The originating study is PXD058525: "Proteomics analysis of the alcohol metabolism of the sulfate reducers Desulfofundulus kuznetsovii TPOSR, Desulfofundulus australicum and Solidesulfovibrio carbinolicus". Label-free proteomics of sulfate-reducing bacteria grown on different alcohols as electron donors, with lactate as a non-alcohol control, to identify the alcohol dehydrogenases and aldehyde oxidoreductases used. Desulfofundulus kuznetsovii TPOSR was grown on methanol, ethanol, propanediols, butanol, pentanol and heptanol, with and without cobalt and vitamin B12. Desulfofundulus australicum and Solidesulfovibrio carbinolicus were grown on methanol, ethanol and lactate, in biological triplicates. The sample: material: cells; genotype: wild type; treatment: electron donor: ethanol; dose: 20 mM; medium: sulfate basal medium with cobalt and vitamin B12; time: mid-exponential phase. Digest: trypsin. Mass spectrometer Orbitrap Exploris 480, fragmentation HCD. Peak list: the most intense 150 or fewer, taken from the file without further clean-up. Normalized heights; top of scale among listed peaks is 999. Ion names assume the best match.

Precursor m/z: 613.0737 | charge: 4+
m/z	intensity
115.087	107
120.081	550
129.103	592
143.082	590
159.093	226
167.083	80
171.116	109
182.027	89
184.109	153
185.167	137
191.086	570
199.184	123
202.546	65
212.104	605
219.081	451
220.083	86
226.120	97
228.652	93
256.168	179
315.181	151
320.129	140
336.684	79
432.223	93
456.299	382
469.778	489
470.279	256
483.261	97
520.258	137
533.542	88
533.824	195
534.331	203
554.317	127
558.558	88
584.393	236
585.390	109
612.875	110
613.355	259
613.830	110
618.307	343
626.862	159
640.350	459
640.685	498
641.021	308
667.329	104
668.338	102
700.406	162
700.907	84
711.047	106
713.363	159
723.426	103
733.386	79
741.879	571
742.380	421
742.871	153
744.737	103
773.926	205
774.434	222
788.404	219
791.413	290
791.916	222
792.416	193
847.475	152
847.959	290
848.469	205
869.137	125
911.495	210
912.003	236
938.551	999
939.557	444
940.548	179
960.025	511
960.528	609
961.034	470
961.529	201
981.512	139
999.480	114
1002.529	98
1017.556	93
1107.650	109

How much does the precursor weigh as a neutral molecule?
The calculation (m/z − 1.00728) × 4 returns 2448.266 Da.

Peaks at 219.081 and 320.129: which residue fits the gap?
The step is 101.048; threonine (T) has residue mass 101.048 and matches it.

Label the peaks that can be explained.
115.087: internal AA-CO; 120.081: Imm-F; 143.082: internal AA; 159.093: Imm-W; 184.109: internal PN-CO; 191.086: a2; 212.104: internal PN; 219.081: b2; 220.083: b2 iso1; 226.120: internal PGA; 228.652: y4²⁺; 315.181: internal WK; 320.129: b3; 456.299: y4; 469.778: y9²⁺; 470.279: y9²⁺ iso1; 483.261: internal PAADK; 520.258: internal PGAFF; 533.824: y10²⁺; 584.393: y5; 626.862: y11²⁺; 640.350: y17³⁺; 640.685: y17³⁺ iso1; 641.021: y17³⁺ iso2; 667.329: internal PGAFFF; 700.406: y12²⁺; 700.907: y12²⁺ iso1; 773.926: y13²⁺; 774.434: y13²⁺ iso1; 847.475: y14²⁺; 911.495: y16²⁺; 912.003: y16²⁺ iso1; 938.551: y9; 939.557: y9 iso1; 960.025: y17²⁺; 960.528: y17²⁺ iso1; 961.034: y17²⁺ iso2; 961.529: y17²⁺ iso3

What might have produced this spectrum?
  SMTPNPGAFFFWKPAADKPALR (prob. 99%)

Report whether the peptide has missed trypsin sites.
Missed cleavages: none.

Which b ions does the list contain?
b2 and b3.

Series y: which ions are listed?
y4, y5, y9, y10, y11, y12, y13, y14, y16 and y17.

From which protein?
Methionyl-tRNA formyltransferase (fmt, A0A4P6HL01, Solidesulfovibrio carbinolicus), residues 222 to 243.